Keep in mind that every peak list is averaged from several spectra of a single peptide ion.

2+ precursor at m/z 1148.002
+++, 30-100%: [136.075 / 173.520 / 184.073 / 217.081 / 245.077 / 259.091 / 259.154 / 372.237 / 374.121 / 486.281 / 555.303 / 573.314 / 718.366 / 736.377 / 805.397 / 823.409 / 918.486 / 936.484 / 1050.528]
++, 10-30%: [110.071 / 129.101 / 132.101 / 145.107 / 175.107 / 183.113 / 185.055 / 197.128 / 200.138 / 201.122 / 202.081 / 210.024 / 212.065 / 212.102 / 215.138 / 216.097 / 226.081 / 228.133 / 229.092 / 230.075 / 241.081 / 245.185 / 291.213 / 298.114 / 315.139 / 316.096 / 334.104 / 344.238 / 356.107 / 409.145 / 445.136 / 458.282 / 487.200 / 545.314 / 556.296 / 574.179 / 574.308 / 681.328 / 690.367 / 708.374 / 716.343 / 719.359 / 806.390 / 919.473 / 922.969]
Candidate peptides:
1. (itraq4)-NINSYSINS(ph)NQSMDEELL	0.65
2. (itraq4)-NINSYSINSNQS(ph)MDEELL	0.35
Peak annotations, assuming the first: 132.101 [y1] | 136.075 [imm Y] | 145.107 [intact tag] | 183.113 [int SI-H2O] | 184.073 [int NS-H2O] | 200.138 [int IN-CO] | 201.122 [int SI] | 202.081 [int NS] | 216.097 [int QS] | 217.081 [int DE-CO] | 228.133 [int IN] | 241.081 [int EE-H2O] | 245.077 [int DE] | 245.185 [y2] | 259.091 [int EE] | 259.154 [b1] | 316.096 [int SMD-H2O] | 334.104 [int SMD] | 344.238 [a2] | 356.107 [int DEE-H2O] | 372.237 [b2] | 374.121 [int DEE] | 458.282 [a3] | 486.281 [b3] | 487.200 [int DEEL] | 545.314 [a4] | 555.303 [b4-H2O] | 573.314 [b4] | 574.308 [b4 13C] | 708.374 [a5] | 718.366 [b5-H2O] | 719.359 [b5-NH3] | 736.377 [b5] | 805.397 [b6-H2O] | 806.390 [b6-NH3] | 823.409 [b6] | 918.486 [b7-H2O] | 919.473 [b7-NH3] | 936.484 [b7] | 1050.528 [b8]

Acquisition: The sample originates from Plasmodium falciparum. Which fragmentation method? HCD.